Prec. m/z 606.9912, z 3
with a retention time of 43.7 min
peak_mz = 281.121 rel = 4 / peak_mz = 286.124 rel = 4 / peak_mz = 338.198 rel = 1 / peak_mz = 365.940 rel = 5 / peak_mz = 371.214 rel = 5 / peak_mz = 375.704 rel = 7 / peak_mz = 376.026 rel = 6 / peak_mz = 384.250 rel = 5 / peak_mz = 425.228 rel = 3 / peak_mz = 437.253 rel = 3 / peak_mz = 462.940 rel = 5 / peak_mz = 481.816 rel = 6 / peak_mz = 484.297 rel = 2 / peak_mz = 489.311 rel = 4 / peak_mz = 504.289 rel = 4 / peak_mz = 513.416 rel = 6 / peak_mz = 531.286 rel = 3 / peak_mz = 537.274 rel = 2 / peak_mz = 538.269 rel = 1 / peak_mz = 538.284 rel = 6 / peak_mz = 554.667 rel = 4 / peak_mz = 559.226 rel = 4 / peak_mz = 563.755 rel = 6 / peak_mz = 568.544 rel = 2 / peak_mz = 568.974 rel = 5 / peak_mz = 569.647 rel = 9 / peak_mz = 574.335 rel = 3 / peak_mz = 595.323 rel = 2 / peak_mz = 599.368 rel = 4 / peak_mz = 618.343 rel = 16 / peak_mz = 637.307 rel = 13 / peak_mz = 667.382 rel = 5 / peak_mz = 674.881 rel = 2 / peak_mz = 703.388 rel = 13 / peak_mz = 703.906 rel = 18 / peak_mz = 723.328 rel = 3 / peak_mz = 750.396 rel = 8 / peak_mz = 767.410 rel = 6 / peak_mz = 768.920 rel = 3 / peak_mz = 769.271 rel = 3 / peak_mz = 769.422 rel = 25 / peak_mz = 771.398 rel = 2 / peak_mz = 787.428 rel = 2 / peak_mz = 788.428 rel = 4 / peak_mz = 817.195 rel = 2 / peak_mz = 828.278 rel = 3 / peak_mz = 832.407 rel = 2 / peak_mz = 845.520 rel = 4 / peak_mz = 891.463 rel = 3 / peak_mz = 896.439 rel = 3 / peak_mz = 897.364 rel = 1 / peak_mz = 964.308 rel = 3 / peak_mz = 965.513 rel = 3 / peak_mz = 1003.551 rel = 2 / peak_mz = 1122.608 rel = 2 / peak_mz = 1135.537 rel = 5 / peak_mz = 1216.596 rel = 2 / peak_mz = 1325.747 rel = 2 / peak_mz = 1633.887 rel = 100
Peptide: GGAPMGLLTLTGLTSHHR [probable, 90%]
Elemental formula: C78H131N25O23S | Monoisotopic mass: 1817.9570 Da | Precursor mass error: -2.9 ppm | Explained intensity: 45% | Bond coverage: 9 of 17 | From protein: Acetyltransferase (CCNA_01531, A0A0H3C9M8) | Taxon: Caulobacter vibrioides
Ion assignments: 1633.887: y15, 618.343: y11^2, 637.307: y5, 703.388: y13^2, 750.396: y6, 375.704: y6^2, 568.974: y16^3, 768.920: y14^2, 674.881: y12^2, 1003.551: y9-H2O, 1122.608: y10

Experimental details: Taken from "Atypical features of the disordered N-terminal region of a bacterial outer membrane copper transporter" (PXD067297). Taxonomy: Caulobacter vibrioides NA1000. Sample details: strain: NA1000; medium: PYE. The proteins underwent trypsin digestion. Acquisition instrument: timsTOF Pro.